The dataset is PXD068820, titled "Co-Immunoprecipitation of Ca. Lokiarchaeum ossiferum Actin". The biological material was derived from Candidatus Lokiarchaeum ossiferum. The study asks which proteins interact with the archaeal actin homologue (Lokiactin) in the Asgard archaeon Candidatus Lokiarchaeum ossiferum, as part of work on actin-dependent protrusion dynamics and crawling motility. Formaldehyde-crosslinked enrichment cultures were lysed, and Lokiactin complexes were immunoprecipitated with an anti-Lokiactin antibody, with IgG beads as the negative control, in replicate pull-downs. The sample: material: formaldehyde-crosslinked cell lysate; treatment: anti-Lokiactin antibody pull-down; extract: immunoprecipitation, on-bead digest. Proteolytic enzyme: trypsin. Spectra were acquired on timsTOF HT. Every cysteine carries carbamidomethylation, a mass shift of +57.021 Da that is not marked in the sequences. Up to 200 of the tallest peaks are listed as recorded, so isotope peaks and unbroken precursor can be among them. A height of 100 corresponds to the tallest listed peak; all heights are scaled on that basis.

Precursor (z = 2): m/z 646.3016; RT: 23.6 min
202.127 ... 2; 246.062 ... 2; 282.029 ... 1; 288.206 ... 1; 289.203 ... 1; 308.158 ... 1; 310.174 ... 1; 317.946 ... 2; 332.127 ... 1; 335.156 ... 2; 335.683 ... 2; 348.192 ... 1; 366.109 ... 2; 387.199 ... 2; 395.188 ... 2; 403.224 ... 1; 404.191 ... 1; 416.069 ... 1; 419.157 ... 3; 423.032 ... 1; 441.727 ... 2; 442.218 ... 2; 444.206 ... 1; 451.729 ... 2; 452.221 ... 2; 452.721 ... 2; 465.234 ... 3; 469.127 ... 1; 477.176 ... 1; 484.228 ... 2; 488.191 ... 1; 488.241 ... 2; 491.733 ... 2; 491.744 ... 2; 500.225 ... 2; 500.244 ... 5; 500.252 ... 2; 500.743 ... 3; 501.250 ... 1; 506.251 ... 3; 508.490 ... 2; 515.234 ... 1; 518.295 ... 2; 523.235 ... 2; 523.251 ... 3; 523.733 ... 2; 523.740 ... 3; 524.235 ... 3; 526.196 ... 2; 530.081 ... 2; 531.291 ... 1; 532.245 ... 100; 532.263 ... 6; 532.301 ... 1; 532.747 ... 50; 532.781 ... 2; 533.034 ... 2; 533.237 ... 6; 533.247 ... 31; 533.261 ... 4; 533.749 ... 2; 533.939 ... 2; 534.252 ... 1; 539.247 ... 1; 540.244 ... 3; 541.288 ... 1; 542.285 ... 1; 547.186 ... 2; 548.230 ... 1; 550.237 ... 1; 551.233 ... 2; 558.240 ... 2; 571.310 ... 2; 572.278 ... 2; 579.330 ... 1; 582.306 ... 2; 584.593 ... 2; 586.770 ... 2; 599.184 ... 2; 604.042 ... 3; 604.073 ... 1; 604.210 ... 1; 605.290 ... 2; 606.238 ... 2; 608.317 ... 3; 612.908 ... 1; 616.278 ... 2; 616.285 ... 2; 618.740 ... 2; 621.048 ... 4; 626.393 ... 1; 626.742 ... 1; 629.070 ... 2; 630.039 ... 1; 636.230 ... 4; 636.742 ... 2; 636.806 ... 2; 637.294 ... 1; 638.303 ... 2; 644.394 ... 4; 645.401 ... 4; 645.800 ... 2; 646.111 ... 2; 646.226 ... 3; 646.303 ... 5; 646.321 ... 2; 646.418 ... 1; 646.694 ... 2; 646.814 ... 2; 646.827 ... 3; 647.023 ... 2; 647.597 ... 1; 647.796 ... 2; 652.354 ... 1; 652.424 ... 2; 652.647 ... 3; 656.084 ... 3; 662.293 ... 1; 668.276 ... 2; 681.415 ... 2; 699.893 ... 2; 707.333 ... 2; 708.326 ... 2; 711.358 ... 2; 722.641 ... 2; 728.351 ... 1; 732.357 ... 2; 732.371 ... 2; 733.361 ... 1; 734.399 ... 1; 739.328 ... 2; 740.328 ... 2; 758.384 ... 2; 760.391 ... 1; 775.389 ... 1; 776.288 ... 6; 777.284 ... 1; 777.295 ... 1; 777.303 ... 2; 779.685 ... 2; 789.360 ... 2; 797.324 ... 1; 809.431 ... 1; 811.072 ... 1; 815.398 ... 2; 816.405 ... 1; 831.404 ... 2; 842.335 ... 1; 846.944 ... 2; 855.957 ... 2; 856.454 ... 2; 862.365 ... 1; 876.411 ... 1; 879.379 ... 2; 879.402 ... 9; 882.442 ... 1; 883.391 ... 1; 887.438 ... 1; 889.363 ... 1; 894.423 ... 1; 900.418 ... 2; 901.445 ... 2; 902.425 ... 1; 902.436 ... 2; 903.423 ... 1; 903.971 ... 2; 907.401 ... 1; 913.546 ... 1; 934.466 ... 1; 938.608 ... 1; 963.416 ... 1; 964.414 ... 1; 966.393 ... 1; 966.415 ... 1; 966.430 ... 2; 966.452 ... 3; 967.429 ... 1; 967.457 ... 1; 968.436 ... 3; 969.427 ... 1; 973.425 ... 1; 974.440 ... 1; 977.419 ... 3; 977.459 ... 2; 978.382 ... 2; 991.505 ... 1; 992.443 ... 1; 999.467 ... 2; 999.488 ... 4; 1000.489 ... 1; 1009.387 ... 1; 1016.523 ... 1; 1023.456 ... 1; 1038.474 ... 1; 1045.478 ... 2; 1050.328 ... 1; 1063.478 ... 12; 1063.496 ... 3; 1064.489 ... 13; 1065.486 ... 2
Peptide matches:
1) DIPSM[Oxidation]SNQDIR	90%
Theoretical neutral mass: 1290.5874 Da
Precursor mass error: +1.0 ppm
Cleavages seen: 7 of 10
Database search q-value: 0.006
Protein match: Potassium-transporting ATPase ATP-binding subunit (NEF87_001576, A0ABY6HPD0)
Neutral mass: 1290.589 Da
Residues whose order the peaks leave open: D1-I2, S6-N7, I10-R11
Labelled peaks: 288.21 -> y2; 403.22 -> y3; 531.29 -> y4; 732.36 -> y6; 879.40 -> y7; 966.43 -> y8; 1063.48 -> y9; 532.25 -> y9++; 889.36 -> b8; 815.40 -> y7-CH4SO; 862.37 -> y7-NH3; 902.44 -> y8-CH4SO; 999.49 -> y9-CH4SO; 1045.48 -> y9-H2O; 500.24 -> y9-CH4SO++; 523.24 -> y9-H2O++; 523.73 -> y9-NH3++; 308.16 -> b3-H2O; 395.19 -> b4-H2O; 637.29 -> precursor-H2O++; 646.30 -> precursor++; 332.13 -> int(PSM[Oxidation]); 419.16 -> int(PSM[Oxidation]S); 477.18 -> int(M[Oxidation]SNQ); 500.74 -> y9-CH4SO++ M+1; 532.75 -> y9++ M+1; 733.36 -> y6 M+1; 816.41 -> y7-CH4SO M+1; 967.43 -> y8 M+1; 1000.49 -> y9-CH4SO M+1; 1064.49 -> y9 M+1; 1065.49 -> y9 M+2